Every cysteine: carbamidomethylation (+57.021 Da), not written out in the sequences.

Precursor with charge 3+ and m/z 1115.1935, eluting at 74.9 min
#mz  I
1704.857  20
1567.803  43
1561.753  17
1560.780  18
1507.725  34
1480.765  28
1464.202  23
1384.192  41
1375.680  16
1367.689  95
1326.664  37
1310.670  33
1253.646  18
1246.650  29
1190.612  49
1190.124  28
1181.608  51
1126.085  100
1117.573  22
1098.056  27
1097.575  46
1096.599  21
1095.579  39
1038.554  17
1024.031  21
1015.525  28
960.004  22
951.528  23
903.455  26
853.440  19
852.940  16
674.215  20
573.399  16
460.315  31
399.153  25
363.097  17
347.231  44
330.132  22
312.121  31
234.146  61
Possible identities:
* EAESCDCLQGFQLTHSLGGGTGSGM[Dioxidation]GTLLISK (about even)
* EAESCDCLQGFQLTHSLGGGTGSGM[Dioxidation]GTLLLSK (about even)
The I/L forms fit the peaks equally well.
Identified fragments, taking the likeliest candidate:
y2	234.146
b3-H2O	312.121
b3	330.132
y3	347.231
internal SCD	363.097
b4-H2O	399.153
y4	460.315
y5	573.399
b6-H2O	674.215
y18^2	852.940
y18^2 13C	853.440
y19^2	903.455
y9	951.528
y20^2	960.004
y21-NH3^2	1015.525
y21^2	1024.031
y10	1038.554
y11	1095.579
y22^2	1097.575
y23-NH3^2	1117.573
y23^2	1126.085
y24-NH3^2	1181.608
y24^2	1190.124
y25^2	1246.650
y13	1253.646
y14	1310.670
y26^2	1326.664
y15	1367.689
y27-NH3^2	1375.680
y27^2	1384.192
y28^2	1464.202
y16	1480.765
y29^2	1507.725
y17	1567.803
y18	1704.857

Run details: Sample from Homo sapiens. The study asks how tyrosine phosphorylation of RIPK1 regulates TNF-induced cell death and inflammation. For the proteomics part, Flag-tagged human RIPK1 was overexpressed in HEK293T cells and immunoprecipitated to identify associated proteins, including candidate kinases, by LC-MS/MS of excised gel bands. Recorded for this sample: strain: HEK293T; material: cells; genotype: overexpression of Flag-tagged human RIPK1; treatment: anti-Flag pull-down of Flag-RIPK1; extract: anti-Flag immunoprecipitate, in-gel tryptic digest. Proteins were subjected to digestion with trypsin. Acquired on Orbitrap Fusion with HCD.